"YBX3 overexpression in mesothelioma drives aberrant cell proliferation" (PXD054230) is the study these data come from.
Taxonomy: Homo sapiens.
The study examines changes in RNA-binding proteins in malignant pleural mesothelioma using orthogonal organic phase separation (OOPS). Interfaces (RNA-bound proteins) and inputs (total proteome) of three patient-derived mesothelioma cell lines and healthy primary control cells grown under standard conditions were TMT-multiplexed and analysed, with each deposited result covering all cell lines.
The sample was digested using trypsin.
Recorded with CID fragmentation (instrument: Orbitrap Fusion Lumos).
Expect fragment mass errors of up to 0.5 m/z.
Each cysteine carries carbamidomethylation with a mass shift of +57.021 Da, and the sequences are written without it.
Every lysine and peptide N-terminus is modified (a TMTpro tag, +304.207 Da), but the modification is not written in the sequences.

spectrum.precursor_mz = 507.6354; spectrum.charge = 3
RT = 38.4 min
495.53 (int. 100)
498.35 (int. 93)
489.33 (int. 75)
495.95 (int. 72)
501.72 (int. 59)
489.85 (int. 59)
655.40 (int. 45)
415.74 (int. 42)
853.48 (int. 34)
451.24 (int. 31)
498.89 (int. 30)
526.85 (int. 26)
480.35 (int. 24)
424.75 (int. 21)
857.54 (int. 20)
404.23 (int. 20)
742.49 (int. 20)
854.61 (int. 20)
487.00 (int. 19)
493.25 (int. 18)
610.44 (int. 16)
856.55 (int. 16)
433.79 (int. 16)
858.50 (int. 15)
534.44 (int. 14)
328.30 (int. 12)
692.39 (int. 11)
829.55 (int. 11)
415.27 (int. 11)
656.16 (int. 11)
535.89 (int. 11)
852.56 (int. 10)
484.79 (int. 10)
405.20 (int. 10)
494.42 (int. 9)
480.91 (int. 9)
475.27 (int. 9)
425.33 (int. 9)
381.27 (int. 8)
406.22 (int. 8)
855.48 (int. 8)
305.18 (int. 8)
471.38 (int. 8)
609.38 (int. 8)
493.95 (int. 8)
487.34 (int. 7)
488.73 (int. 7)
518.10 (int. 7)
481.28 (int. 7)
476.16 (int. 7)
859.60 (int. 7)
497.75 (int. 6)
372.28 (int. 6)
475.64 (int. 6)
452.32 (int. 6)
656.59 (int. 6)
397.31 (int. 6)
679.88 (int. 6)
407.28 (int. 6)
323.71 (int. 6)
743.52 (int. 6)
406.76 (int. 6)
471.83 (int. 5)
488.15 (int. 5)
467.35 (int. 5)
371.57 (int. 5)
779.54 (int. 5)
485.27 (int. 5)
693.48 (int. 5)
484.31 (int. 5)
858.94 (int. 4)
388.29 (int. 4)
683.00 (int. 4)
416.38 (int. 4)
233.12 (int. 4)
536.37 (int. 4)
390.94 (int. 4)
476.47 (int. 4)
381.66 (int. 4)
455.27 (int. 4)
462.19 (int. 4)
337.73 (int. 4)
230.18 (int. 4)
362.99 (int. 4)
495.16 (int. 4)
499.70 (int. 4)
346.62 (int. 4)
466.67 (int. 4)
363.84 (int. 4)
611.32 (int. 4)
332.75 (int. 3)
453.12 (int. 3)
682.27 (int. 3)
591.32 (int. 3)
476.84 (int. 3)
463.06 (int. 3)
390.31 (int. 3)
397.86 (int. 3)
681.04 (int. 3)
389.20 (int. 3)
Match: TQSASPPPK [high]
Formula: C55[13C]14H115N13[15N]4O20 | Theoretical neutral mass: 1519.8855 Da | Precursor mass error: -0.8 ppm | Share of listed intensity explained: 18% | Cleavages seen: 4 of 8 | Protein match: LINE-1 retrotransposable element ORF1 protein (L1RE1, Q9UN81)
Fragment assignments: 415.74 [y5++], 451.24 [y1], 452.32 [y1 M+1], 501.72 [p-H2O+++], 526.85 [b8-H2O++], 534.44 [b2], 535.89 [b8++], 692.39 [b4], 693.48 [b4 M+1], 742.49 [y4], 743.52 [y4 M+1], 779.54 [b5], 829.55 [y5]